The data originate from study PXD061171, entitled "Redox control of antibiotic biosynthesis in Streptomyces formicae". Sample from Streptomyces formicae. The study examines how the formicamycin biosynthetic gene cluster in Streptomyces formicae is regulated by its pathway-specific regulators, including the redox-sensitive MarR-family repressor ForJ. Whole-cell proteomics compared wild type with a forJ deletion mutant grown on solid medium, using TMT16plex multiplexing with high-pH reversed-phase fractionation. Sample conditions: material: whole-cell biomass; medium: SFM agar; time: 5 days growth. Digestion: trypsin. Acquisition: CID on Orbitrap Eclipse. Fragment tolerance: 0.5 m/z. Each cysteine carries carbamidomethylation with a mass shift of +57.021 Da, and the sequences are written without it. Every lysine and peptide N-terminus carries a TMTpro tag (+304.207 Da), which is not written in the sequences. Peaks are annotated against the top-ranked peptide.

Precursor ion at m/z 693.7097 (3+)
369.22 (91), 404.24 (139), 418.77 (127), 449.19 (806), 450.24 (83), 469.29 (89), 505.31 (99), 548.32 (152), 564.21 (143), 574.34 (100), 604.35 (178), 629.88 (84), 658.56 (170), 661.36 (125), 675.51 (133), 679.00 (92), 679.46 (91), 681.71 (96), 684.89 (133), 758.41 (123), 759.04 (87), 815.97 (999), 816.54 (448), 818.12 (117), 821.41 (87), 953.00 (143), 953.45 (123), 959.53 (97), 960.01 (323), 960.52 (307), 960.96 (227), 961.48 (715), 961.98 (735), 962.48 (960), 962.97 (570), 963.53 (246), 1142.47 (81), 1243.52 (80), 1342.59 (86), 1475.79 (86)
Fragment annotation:
| m/z | ion |
|---|---|
| 449.19 | y(3) |
| 564.21 | y(4) |
| 821.41 | y(7) |
| 1142.47 | y(10) |
| 1243.52 | y(11) |
| 1342.59 | y(12) |
| 369.22 | b(1)++ |
| 418.77 | b(2)++ |
| 469.29 | b(3)++ |
| 548.32 | b(5)++ |
| 629.88 | b(6)++ |
| 658.56 | b(7)++ |
| 758.41 | b(9)++ |
| 815.97 | b(10)++ |
| 953.00 | b(12)++ |
| 450.24 | y(3) 13C |
Best match: KVTGTYGSLN[+0.9840]CNR [95%]
Molecular formula: C76[13C]14H149N21[15N]4O28S; Monoisotopic mass: 2078.1076 Da; Mass error: -0.1 ppm; Intensity explained: 35%; From protein: Secreted protein (KY5_7565, A0A291QM91); Residues: 161-173; Organism: Streptomyces formicae; Neutral mass: 2078.107 Da; Order not fixed by the main ion series: G4-T5, S8-L9, C11-N12